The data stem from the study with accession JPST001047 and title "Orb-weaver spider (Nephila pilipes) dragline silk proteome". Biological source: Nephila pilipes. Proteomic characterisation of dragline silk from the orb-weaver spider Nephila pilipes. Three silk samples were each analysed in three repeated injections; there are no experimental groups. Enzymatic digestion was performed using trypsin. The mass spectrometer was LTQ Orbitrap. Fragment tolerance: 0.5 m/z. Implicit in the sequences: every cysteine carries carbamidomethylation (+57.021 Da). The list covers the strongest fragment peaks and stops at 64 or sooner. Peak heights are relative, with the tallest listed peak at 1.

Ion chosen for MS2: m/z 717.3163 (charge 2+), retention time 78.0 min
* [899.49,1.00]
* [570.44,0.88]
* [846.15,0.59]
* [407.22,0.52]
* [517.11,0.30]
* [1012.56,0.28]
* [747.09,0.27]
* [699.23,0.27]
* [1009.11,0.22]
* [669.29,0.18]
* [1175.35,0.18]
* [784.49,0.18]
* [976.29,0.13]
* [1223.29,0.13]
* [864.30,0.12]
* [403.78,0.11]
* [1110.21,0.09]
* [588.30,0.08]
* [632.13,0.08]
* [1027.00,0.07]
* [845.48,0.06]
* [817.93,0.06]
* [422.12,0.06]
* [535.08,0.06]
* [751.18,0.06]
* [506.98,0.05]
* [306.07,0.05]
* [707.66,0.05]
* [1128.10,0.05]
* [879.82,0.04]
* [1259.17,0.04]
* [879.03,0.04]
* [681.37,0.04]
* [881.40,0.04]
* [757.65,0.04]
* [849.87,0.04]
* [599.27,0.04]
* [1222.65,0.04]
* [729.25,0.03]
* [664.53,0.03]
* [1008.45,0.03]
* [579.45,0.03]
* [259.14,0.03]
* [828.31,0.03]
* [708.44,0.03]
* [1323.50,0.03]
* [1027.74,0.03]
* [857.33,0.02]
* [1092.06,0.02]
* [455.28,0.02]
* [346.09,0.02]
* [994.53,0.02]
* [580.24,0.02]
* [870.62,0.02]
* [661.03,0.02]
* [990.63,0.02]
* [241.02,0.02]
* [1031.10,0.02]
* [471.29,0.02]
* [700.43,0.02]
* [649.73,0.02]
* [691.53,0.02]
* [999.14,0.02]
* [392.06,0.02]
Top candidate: EEYIDDVYTMR, almost certain
Molecular formula: C62H92N14O23S; Precursor error: +0.0 ppm; Matched intensity: 69%; Neutral mass: 1432.618 Da
Fragment annotation:
b2-H2O	241.02
b2	259.14
y2	306.07
y3	407.22
b3	422.12
b4-H2O	517.11
b4	535.08
y4	570.44
y9(2+)	588.30
b5-H2O	632.13
y5	669.29
b6-H2O	747.09
y6	784.49
b7-H2O	846.15
b7	864.30
y7-H2O	881.40
y7	899.49
y8-H2O	994.53
y8	1012.56
y9	1175.35